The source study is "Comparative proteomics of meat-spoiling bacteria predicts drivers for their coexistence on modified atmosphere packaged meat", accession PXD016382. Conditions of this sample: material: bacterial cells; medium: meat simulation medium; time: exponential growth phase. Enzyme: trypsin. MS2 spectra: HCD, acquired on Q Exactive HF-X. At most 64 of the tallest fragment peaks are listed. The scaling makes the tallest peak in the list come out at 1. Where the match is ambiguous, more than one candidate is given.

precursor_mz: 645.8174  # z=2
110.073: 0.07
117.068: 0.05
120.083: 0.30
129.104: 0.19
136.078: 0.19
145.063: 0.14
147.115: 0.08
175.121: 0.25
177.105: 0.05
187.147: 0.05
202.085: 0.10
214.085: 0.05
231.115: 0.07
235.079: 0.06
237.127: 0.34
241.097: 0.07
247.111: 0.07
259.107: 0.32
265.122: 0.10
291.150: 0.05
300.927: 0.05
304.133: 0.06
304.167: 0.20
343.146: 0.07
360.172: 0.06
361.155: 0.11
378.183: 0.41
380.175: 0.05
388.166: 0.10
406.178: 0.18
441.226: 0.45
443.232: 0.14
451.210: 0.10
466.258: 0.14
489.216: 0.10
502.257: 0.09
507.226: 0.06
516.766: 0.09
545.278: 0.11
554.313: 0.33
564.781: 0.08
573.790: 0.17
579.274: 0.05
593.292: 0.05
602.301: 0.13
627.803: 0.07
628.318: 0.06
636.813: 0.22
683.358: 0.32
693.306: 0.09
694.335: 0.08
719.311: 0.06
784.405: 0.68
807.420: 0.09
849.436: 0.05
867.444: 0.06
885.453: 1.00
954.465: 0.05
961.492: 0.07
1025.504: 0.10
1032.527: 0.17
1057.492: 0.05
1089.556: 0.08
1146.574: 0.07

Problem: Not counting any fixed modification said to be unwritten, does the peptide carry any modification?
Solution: No modifications to list.

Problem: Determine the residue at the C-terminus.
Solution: Arginine, symbol R.

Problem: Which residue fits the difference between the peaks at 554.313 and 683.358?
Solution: The gap is 129.045, which matches glutamate (E), residue mass 129.043.

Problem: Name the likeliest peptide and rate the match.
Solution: SGGGFTTEIHER
Confidence in the match: 99%
Other contenders: nothing close

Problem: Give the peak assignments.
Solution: {"y1": 175.121, "y2": 304.167, "y3": 441.226, "y4": 554.313, "y5": 683.358, "y6": 784.405, "y7": 885.453, "y7(2+)": 443.232, "y8": 1032.527, "y8(2+)": 516.766, "y9": 1089.556, "y9(2+)": 545.278, "y10": 1146.574, "y10(2+)": 573.790, "y11(2+)": 602.301, "b2": 145.063, "b3": 202.085, "b4": 259.107, "b5": 406.178, "b6": 507.226, "y7-18": 867.444, "y10-18(2+)": 564.781, "y11-18(2+)": 593.292, "b4-18": 241.097, "b5-18": 388.166, "b6-18": 489.216, "b8-18": 719.311, "a2": 117.068, "a4": 231.115, "a5": 378.183, "parent-18(2+)": 636.813, "imm(H)": 110.073, "imm(F)": 120.083}